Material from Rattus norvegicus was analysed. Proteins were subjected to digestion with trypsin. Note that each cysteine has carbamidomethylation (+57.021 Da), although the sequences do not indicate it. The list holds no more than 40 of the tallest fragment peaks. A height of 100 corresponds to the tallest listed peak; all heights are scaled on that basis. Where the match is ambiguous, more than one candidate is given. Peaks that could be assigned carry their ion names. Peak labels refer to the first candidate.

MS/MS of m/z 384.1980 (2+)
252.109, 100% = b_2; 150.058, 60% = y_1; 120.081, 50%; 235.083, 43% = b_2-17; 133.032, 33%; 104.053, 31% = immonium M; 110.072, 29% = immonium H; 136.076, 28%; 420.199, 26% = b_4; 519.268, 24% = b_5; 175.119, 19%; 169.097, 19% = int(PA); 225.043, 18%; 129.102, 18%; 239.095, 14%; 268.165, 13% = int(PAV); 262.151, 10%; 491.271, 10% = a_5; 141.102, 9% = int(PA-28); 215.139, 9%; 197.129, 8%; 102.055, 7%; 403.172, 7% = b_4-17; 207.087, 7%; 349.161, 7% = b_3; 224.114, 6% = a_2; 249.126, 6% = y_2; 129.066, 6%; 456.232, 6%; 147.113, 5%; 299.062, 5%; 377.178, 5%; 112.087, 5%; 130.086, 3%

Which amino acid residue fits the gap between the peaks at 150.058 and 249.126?
Taking the difference yields 99.068, in agreement with valine (V), residue mass 99.068.

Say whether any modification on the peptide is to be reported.
Nope.

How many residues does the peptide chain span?
Its length is 7 residues.

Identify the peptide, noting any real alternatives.
NHPAVVM
Confidence: very high

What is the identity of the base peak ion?
Peak m/z 252.109 -> b_2: the first 2 residues (NH), charge 1+.

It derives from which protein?
Beta-glucuronidase (Gusb, P06760), residues 435 to 441.

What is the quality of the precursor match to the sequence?
We calculate m/z 384.1971, so the error is +2.4 ppm.

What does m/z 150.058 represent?
Ion y_1 is the peak at m/z 150.058: the last residue (M), charge 1+.